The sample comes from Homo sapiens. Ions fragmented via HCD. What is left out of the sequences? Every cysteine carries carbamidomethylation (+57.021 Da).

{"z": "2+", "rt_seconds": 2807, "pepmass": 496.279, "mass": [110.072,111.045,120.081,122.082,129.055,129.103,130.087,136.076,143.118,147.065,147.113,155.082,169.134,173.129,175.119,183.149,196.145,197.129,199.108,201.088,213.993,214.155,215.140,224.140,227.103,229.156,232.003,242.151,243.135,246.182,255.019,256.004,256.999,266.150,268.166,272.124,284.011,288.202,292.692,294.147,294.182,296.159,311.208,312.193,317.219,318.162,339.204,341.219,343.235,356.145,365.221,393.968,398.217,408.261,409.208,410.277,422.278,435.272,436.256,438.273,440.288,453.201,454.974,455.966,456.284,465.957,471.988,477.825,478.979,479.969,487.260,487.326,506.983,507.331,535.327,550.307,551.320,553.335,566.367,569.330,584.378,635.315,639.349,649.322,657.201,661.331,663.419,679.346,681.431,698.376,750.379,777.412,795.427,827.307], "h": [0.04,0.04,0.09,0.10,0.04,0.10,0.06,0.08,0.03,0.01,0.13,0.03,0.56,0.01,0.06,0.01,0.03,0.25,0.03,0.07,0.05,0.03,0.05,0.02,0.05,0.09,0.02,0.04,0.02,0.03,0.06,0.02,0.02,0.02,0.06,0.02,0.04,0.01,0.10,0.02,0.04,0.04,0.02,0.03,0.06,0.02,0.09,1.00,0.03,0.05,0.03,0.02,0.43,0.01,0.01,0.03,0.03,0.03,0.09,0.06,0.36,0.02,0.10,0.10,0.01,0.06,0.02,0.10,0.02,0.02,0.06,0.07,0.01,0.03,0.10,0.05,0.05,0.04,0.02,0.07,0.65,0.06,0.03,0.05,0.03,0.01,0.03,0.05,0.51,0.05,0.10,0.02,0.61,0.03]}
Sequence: PVPEEPPVK (99%)
Mods: none
Chemical formula: C46H74N10O14
Theoretical neutral mass: 990.5386 Da
Share of listed intensity explained: 37%
Neutral mass: 990.543 Da
Peak labels: 147.113 y1+; 246.182 y2+; 343.235 y3+; 440.288 y4+; 569.330 y5+; 698.376 y6+; 795.427 y7+; 398.217 y7++; 197.129 b2+; 294.182 b3+; 649.322 b6+; 129.103 y1-H2O+; 130.087 y1-NH3+; 229.156 y2-NH3+; 422.278 y4-H2O+; 551.320 y5-H2O+; 777.412 y7-H2O+; 169.134 a2+; 356.145 PEE internal; 453.201 PEEP internal